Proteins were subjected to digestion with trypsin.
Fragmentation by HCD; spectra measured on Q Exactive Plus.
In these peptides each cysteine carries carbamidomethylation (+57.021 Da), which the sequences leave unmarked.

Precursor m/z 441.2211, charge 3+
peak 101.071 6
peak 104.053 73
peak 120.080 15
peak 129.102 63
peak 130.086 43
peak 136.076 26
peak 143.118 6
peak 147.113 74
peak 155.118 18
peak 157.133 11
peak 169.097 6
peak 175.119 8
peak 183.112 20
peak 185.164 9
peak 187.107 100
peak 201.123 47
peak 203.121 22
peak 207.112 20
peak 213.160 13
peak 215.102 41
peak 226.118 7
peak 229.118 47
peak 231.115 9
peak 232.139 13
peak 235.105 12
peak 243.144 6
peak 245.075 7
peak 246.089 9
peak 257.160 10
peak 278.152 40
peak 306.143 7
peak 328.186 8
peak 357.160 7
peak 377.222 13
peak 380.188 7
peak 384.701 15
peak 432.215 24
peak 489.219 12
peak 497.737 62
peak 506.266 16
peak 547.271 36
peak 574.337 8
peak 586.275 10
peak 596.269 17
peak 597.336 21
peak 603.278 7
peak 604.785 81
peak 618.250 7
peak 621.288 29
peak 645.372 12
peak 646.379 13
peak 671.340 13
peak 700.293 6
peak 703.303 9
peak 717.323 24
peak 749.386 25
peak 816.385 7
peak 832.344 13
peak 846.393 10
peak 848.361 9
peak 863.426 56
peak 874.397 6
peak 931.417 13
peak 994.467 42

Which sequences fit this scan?
1) IDVMNKDEVMK [high]

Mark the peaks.
104.05 (immonium M); 129.10 (y1-H2O); 130.09 (y1-NH3); 147.11 (y1); 187.11 (int. DV-CO); 201.12 (a2); 203.12 (int. VM-CO); 215.10 (int. DV); 229.12 (b2); 231.12 (int. VM); 243.14 (int. NK); 245.08 (int. DE); 246.09 (int. MN); 278.15 (y2); 328.19 (b3); 377.22 (y3); 432.22 (y7(2+)); 489.22 (y8-NH3(2+)); 497.74 (y8(2+)); 506.27 (y4); 547.27 (y9(2+)); 596.27 (y10-NH3(2+)); 603.28 (y5-H2O); 604.79 (y10(2+)); 621.29 (y5); 749.39 (y6); 816.39 (b7); 846.39 (y7-NH3); 863.43 (y7); 994.47 (y8)

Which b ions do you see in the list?
b2, b3 and b7.

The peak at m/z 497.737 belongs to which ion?
m/z 497.737 represents y8(2+), namely the last 8 residues (MNKDEVMK), charge 2+.

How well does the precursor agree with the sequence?
Since the calculated m/z is 441.2212, the error works out to -0.2 ppm.